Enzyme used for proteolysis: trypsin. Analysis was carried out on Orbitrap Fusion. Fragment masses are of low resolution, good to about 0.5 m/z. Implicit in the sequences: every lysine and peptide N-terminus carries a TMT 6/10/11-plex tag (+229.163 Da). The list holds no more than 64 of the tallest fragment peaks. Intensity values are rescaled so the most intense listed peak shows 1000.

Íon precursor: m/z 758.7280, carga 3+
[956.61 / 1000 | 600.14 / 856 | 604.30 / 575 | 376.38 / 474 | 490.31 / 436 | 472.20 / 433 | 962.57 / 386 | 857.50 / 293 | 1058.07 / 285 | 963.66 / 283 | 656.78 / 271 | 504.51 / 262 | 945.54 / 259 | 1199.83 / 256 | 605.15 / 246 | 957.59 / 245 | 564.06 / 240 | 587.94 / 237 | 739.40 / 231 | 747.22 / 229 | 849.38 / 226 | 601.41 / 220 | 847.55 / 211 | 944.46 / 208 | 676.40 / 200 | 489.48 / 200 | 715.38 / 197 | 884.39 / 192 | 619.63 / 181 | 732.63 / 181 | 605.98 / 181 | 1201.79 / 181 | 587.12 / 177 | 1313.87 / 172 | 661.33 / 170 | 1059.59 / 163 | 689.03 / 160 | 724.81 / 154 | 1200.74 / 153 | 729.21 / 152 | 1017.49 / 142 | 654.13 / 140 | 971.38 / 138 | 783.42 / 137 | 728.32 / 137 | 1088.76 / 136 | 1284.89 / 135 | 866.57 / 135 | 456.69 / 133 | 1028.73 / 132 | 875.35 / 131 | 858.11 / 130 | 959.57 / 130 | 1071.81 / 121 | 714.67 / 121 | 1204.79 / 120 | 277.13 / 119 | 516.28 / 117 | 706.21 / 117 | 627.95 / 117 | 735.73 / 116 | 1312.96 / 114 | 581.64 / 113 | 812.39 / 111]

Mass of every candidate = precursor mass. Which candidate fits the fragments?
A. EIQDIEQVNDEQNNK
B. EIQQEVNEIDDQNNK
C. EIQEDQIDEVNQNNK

B. b and y ions matched in the spectrum: 8 for A, 14 for B and 10 for C.

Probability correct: 0.99
Ion assignments: 376.38 -> y1, 490.31 -> y2, 604.30 -> y3, 732.63 -> y4, 847.55 -> y5, 962.57 -> y6, 1204.79 -> y8, 472.20 -> b2, 728.32 -> b4, 857.50 -> b5, 956.61 -> b6, 1199.83 -> b8, 656.78 -> b9²⁺, 714.67 -> b10²⁺, 944.46 -> y6-H2O, 945.54 -> y6-NH3, 600.14 -> b8²⁺ or b3, 605.15 -> y3 iso1, 957.59 -> b6 iso1, 963.66 -> y6 iso1, 1200.74 -> b8 iso1